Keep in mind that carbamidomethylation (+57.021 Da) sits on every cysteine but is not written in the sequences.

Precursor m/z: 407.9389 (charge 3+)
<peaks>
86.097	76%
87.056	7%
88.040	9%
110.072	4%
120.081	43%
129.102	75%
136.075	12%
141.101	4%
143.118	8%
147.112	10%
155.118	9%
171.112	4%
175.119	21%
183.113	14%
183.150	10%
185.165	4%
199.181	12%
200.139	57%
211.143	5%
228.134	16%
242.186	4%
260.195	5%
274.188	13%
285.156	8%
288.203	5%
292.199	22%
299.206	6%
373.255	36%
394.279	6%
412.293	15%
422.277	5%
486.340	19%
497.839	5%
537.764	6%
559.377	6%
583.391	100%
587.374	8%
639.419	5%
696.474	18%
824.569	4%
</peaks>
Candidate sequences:
- NLGLKIPLVVR (99%)
Mods: none
Bond coverage: 9 of 10
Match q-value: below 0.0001
Organism: Nasonia vitripennis
Precursor neutral mass: 1220.795 Da
Identified fragments: {"583.391": "y5", "86.097": "immonium L/I", "200.139": "a2", "373.255": "y3", "292.199": "y5(2+)", "175.119": "y1", "486.340": "y4", "696.474": "y6", "228.134": "b2", "412.293": "internal-LGLK", "274.188": "y2", "183.150": "internal-IP-28", "285.156": "b3", "143.118": "internal-LG-28", "87.056": "a1", "299.206": "internal-GLK", "211.143": "internal-IP", "497.839": "y9(2+)", "639.419": "b6", "824.569": "y7", "242.186": "internal-LK", "171.112": "internal-LG"}

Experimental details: The specimen is from Nasonia vitripennis. Protein digestion was performed with trypsin. Tandem mass spectra were obtained on Q Exactive HF.